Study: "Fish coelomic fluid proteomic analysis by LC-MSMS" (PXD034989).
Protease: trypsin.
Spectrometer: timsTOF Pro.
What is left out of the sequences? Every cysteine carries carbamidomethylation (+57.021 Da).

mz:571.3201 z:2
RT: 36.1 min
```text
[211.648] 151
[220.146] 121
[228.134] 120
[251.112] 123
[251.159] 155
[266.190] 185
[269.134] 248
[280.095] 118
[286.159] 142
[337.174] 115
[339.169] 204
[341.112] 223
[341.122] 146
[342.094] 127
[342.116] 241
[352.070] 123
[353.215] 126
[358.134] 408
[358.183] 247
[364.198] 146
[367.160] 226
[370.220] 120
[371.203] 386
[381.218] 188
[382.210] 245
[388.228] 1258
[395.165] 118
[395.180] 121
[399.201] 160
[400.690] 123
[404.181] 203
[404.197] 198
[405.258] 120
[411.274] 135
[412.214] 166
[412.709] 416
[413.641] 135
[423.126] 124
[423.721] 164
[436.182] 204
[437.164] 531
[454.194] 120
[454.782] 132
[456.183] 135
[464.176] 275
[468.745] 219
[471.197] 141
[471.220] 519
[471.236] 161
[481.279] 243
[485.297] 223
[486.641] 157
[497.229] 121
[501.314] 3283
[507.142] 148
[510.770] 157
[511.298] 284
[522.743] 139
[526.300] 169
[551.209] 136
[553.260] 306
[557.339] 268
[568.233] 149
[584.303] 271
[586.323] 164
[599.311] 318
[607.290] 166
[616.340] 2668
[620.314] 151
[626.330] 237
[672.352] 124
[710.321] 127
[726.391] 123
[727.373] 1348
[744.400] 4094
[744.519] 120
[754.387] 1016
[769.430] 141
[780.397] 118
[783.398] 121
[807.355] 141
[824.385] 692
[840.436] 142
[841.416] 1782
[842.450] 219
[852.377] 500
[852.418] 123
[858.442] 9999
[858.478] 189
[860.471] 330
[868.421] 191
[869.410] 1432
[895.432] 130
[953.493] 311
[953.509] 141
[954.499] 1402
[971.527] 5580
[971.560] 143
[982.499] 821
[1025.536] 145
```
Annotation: 388.228 = y3; 501.314 = y4; 616.340 = y5; 744.400 = y6; 858.442 = y7; 971.527 = y8; 526.300 = b5; 370.220 = y3-H2O; 371.203 = y3-NH3; 599.311 = y5-NH3; 726.391 = y6-H2O; 727.373 = y6-NH3; 840.436 = y7-H2O; 841.416 = y7-NH3; 953.509 = y8-H2O; 954.499 = y8-NH3; 381.218 = b4-NH3; 228.134 = internal-LN; 358.134 = internal-NQD; 471.220 = internal-LNQD
Leading candidate: AVLNQDINVR (0.99)
Intensity explained: 65% | Protein match: Complement component 5 (c5, A0A8C9XJE4) | Residues: 1322-1331 | Residues whose order the peaks leave open: A1-V2, N8-R10